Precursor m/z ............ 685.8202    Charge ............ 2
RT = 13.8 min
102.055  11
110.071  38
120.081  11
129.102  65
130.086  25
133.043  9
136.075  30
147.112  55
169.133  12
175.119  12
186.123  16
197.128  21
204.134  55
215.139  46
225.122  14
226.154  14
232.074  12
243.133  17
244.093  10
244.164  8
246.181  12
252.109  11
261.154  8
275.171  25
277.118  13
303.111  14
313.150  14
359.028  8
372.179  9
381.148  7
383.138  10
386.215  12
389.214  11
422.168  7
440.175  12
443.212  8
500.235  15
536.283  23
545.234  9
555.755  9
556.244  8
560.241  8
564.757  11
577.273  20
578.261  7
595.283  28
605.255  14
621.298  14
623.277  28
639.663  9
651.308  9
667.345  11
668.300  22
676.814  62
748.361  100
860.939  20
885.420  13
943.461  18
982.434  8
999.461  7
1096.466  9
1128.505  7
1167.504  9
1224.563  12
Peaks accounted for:
y1 +K 147.112
y2 +G 204.134
y3 +A 275.171
y4 +N 389.214
y5 +F 536.283
y6 +D 651.308
y7 +P 748.361
y8 +H 885.420
y8++ 443.212
y9 +N 999.461
y9++ 500.235
y10 +E 1128.505
y10++ 564.757
y11++ +L 621.298
b2 +EL 243.133
b3 +E 372.179
b5 +NH 623.277
b9 1096.466
b10 +A 1167.504
y1-H2O 129.102
y1-NH3 130.086
y2-H2O 186.123
y10-H2O++ 555.755
y10-NH3++ 556.244
y11-NH3 1224.563
b2-H2O 225.122
a1 102.055
a2 215.139
a5 595.283
precursor-H2O++ 676.814
int EN 244.093
int NH 252.109
int ENH 381.148
int PDFNA 545.234
Imm-H 110.071
Imm-F 120.081
Rank 1: ELENHPDFNAGK (99%)
Calculated monoisotopic mass: 1369.6262 Da; Matched intensity: 69%; Backbone bonds with an ion: 11 of 11; Precursor neutral mass: 1369.626 Da; Residues whose order the peaks leave open: none

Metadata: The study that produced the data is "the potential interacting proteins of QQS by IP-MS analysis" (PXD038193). Species sampled: Arabidopsis thaliana. Sample conditions: material: anthers; time: flower stage 12-15; genotype: wild type; extract: anti-FLAG immunoprecipitation. Digestion was done with trypsin. Fragmentation was carried out by HCD, with LTQ as the instrument.